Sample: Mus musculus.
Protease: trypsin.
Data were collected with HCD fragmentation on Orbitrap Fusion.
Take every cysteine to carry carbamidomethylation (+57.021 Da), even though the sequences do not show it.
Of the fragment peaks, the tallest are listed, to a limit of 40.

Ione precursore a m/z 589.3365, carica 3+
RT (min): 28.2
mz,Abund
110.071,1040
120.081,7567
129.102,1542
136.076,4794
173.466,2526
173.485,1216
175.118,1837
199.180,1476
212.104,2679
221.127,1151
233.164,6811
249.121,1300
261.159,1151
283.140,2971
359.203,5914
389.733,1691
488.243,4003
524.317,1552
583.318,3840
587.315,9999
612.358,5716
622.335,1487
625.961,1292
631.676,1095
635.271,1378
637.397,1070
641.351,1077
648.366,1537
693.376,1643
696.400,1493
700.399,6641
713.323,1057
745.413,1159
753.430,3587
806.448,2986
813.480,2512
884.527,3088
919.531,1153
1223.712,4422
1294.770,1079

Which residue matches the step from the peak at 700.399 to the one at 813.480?
The gap comes to 113.081. The residue that fits is leucine or isoleucine (L/I), residue mass 113.084.

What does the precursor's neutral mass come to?
Taking the proton mass 1.00728 off the m/z and then multiplying by 3 gives 1764.988 Da.

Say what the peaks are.
175.118  y1
359.203  y3
488.243  y4
587.315  y5
700.399  y6
813.480  y7
884.527  y8
1223.712  y10
612.358  y10++
753.430  y13++
261.159  b2
622.335  b6-H2O
233.164  a2
212.104  int(PN)
283.140  int(PNA)
524.317  int(PK(gg)AL)
120.081  Imm-F

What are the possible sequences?
FLPNAPK(gg)ALIVEPSR
Confidence in the match: confident

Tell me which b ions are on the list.
b2.

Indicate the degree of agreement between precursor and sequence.
The error is -0.6 ppm relative to the theoretical m/z of 589.3368.

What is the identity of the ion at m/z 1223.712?
The ion observed at m/z 1223.712 is y10. It represents the last 10 residues (PKALIVEPSR), charge 1+.

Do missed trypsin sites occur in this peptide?
No missed cleavages.